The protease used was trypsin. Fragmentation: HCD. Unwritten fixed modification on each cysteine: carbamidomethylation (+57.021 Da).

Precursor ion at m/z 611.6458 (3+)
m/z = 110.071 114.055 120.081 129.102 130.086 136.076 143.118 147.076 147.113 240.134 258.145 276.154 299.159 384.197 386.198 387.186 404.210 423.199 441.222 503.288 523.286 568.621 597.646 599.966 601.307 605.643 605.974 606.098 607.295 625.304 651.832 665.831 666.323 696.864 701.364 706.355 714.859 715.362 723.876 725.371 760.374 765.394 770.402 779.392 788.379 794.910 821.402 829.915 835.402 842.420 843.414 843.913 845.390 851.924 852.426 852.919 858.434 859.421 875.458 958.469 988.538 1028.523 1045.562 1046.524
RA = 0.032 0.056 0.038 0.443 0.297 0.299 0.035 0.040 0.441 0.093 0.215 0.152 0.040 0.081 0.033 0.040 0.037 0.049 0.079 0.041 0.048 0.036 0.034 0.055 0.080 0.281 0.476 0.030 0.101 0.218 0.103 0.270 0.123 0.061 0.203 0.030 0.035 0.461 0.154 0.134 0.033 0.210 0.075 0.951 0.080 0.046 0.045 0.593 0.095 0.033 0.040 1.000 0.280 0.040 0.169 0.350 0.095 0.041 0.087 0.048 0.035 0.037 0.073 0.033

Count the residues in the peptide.
The peptide is 16 residues long.

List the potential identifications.
(ac)-ANRGPSYGLSREVQEK (0.99)

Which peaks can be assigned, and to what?
- b1, 114.055
- y1-H2O, 129.102
- y1-NH3, 130.086
- imm Y, 136.076
- y1, 147.113
- y2-H2O, 258.145
- y2, 276.154
- b3, 384.197
- y3-NH3, 387.186
- y3, 404.210
- b8^2, 423.199
- b4, 441.222
- y4, 503.288
- y9^2, 523.286
- b11^2, 601.307
- prec-H2O^3, 605.643
- prec-NH3^3, 605.974
- b6-H2O, 607.295
- b6, 625.304
- b12^2, 665.831
- y12^2, 696.864
- b13-H2O^2, 706.355
- b13^2, 715.362
- y13^2, 725.371
- b14^2, 779.392
- y14-NH3^2, 794.910
- b15-NH3^2, 835.402
- b15^2, 843.913
- b8, 845.390
- y15-NH3^2, 851.924
- y7-NH3, 858.434
- y7, 875.458
- b9, 958.469
- y8, 988.538
- y9, 1045.562

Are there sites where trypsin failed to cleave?
Yes, 2: after R3 and R11.